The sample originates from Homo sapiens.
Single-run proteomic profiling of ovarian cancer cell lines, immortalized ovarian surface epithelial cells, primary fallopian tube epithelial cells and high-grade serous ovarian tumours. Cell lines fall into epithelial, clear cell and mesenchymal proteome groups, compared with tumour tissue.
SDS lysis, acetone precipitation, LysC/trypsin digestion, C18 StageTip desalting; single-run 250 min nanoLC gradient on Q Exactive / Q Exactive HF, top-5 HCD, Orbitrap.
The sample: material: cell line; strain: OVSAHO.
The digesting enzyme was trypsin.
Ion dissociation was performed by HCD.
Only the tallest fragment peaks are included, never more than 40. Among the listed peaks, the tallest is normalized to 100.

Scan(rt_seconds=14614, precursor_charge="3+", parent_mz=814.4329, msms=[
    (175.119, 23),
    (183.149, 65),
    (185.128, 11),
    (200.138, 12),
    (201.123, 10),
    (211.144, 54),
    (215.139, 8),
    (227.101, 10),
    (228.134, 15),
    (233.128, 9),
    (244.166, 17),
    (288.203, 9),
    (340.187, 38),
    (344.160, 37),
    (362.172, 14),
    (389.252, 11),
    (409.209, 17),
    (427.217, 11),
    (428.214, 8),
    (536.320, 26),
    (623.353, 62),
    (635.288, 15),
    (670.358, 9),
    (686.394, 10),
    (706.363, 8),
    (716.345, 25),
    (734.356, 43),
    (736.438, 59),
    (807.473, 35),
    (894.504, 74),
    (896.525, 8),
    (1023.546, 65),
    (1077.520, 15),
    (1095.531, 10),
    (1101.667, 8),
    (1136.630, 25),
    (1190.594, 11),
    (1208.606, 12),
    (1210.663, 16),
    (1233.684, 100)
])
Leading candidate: LATAMM[+15.9949]VPYTLPLESALSFTIR (50%); LATAM[+15.9949]MVPYTLPLESALSFTIR (50%)
The site of the modification is ambiguous.
Protein match: Patatin-like phospholipase domain-containing protein 2 (PNPLA2, Q96AD5) | Position in protein: 330-351 | Protein's organism: Homo sapiens | Measured neutral mass: 2440.277 Da
Explained peaks (first sequence):
175.119 → y1
183.149 → int(LP-CO)
185.128 → b2
201.123 → int(LS)
211.144 → int(LP)
215.139 → int(TL)
288.203 → y2
340.187 → int(PLE)
344.160 → int(PYT-H2O)
362.172 → int(PYT)
389.252 → y3
427.217 → int(PLES)
536.320 → y4
623.353 → y5
635.288 → b6
670.358 → b7-CH4SO
706.363 → a7
716.345 → b7-H2O
734.356 → b7
736.438 → y6
807.473 → y7
894.504 → y8
1023.546 → y9
1077.520 → b10-H2O
1095.531 → b10
1136.630 → y10
1190.594 → b11-H2O
1208.606 → b11
1233.684 → y11